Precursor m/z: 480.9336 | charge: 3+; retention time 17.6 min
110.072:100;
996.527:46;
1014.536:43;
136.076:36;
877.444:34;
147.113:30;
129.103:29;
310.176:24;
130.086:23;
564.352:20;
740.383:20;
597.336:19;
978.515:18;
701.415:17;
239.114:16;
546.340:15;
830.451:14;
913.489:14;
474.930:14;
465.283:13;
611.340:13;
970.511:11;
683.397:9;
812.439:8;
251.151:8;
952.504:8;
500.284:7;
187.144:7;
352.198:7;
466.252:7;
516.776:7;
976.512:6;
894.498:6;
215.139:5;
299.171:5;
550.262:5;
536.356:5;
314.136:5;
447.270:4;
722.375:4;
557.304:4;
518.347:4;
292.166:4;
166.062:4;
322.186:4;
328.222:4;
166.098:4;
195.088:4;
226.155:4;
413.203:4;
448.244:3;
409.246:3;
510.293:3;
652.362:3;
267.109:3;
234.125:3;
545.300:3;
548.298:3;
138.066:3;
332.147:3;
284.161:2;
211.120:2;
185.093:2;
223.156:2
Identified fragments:
mz,ion
147.113,y_1
310.176,y_2
409.246,y_3
510.293,y_4
611.340,y_5
740.383,y_6
877.444,y_7
976.512,y_8
545.300,y_9++
652.362,y_11++
239.114,b_2
352.198,b_3
465.283,b_4
564.352,b_5
701.415,b_6
830.451,b_7
466.252,b_8++
516.776,b_9++
129.103,y_1-H2O
130.086,y_1-NH3
292.166,y_2-H2O
722.375,y_6-H2O
447.270,b_4-H2O
546.340,b_5-H2O
683.397,b_6-H2O
812.439,b_7-H2O
913.489,b_8-H2O
1014.536,b_9-H2O
557.304,b_10-H2O++
211.120,a_2
536.356,a_5
474.930,precursor-H2O+++
187.144,internal TI-CO
215.139,internal TI
267.109,internal HE
314.136,internal ETT-H2O
328.222,internal TIL
332.147,internal ETT
110.072,immonium H
136.076,immonium Y
Candidate peptides:
1. HTILVHETTVYK (99%)
Mods: none | Molecular formula: C66H105N17O19 | Species: Sordaria macrospora | Measured neutral mass: 1439.779 Da

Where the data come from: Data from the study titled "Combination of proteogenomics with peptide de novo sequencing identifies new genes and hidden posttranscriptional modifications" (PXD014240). Biological source: Sordaria macrospora. Recorded for this sample: strain: R19027 (wild type); genotype: wild type; genome: PRJNA391581; material: mycelium; time: 7 days; medium: BMM liquid medium; method: trypsin digestion, pH 8. Protein digestion was performed with trypsin.